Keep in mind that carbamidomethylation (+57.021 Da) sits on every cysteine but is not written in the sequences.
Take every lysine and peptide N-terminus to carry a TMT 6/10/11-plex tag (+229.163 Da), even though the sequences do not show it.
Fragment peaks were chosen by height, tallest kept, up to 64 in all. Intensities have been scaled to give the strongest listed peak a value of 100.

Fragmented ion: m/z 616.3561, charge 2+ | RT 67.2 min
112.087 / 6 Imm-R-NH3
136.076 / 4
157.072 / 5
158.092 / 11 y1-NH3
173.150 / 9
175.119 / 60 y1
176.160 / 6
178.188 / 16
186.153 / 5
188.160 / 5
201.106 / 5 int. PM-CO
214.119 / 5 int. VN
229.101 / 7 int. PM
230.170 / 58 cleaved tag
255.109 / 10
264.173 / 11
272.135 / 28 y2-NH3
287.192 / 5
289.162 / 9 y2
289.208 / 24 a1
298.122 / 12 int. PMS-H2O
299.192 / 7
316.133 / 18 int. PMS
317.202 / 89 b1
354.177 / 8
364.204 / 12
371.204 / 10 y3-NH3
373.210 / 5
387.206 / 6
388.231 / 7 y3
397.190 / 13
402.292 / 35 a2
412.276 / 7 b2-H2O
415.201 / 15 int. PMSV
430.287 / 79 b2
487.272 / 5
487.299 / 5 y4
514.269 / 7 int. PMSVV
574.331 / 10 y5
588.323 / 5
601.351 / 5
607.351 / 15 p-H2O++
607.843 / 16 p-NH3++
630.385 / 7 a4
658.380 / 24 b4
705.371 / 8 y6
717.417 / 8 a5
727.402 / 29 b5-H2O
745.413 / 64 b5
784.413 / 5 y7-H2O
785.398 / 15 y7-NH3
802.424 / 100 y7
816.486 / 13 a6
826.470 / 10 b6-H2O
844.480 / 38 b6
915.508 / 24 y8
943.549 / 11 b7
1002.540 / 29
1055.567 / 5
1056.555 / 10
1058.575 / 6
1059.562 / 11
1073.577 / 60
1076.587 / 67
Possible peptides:
1) SLPMSVVNR (almost certain, 99%)
Modifications: only the fixed ones; Monoisotopic mass: 1230.6957 Da; Mass error: +1.6 ppm; Matched intensity: 73%; Source protein: Ferrochelatase, mitochondrial (FECH, P22830); Taxon: Homo sapiens; Measured neutral mass: 1230.698 Da; Cleavage: one end was not made by the enzyme; Order taken from the database: none

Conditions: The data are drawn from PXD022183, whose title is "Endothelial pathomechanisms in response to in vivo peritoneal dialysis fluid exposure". The sample originates from Homo sapiens. The sample was digested using trypsin. Spectra were recorded on Q Exactive using HCD fragmentation.